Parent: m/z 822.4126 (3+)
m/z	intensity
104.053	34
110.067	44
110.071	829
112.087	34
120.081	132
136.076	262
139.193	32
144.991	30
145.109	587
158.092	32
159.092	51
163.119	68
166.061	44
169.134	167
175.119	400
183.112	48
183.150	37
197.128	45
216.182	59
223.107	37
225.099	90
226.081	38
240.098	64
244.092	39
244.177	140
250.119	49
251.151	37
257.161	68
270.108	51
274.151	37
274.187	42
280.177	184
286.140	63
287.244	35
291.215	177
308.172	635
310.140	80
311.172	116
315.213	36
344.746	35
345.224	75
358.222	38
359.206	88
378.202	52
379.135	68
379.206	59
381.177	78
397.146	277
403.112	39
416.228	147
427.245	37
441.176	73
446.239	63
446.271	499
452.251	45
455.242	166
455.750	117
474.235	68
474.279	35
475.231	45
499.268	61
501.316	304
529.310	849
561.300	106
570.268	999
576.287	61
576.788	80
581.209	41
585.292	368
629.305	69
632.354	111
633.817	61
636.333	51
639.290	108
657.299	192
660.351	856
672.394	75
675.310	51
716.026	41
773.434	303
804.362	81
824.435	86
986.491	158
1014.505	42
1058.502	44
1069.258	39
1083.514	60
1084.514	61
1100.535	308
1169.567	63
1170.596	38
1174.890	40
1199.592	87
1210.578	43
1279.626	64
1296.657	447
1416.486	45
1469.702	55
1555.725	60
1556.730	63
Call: (itraq4)-VDGLMIHSGDPVNYYVDTAVR (99%)
Modified residues: an iTRAQ 4-plex tag on the N-terminus
Chemical formula: C106[13C]3H169N28[15N]O34S
Calculated mass: 2464.2178 Da
Explained intensity: 65%
Backbone bonds with an ion: 17 of 20
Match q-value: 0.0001
From protein: Small ribosomal subunit protein uS3 (Rps3, P62908)
Residues: 153-173
Peptide ends: one end was not made by the enzyme
Order not shown by the fragments: G9-D10, Y14-V16
What each peak is: M immonium at 104.053; H immonium at 110.071; R-NH3 immonium at 112.087; Y immonium at 136.076; intact tag at 145.109; y(1)-NH3 at 158.092; internal-PV-CO at 169.134; y(1) at 175.119; internal-PV at 197.128; a(1) at 216.182; internal-HS at 225.099; b(1) at 244.177; internal-IH at 251.151; y(2)-NH3 at 257.161; internal-GDP at 270.108; y(2) at 274.187; internal-DGL at 286.140; internal-PVN at 311.172; y(3) at 345.224; b(2) at 359.206; internal-HSGD at 397.146; b(3) at 416.228; internal-NYY at 441.176; y(4) at 446.271; b(7) 2+ at 455.750; internal-PVNY at 474.235; b(8) 2+ at 499.268; a(4) at 501.316; b(4) at 529.310; y(5) at 561.300; b(10)-H2O 2+ at 576.287; b(10)-H2O 2+ isotope at 576.788; b(10) 2+ at 585.292; a(5) at 632.354; b(11) 2+ at 633.817; b(5) at 660.351; b(6) at 773.434; y(8) at 986.491; y(9)-NH3 at 1083.514; y(9)-NH3 isotope at 1084.514; y(9) at 1100.535; b(10) at 1169.567; y(10) at 1199.592; y(11)-NH3 at 1279.626; y(11) at 1296.657; y(14) at 1555.725; y(14) isotope at 1556.730

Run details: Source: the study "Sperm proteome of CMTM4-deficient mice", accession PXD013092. Taxonomy: Mus musculus. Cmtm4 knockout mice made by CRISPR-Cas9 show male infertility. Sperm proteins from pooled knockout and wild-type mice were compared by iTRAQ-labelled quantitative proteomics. Proteins were digested with trypsin. Source instrument: Q Exactive.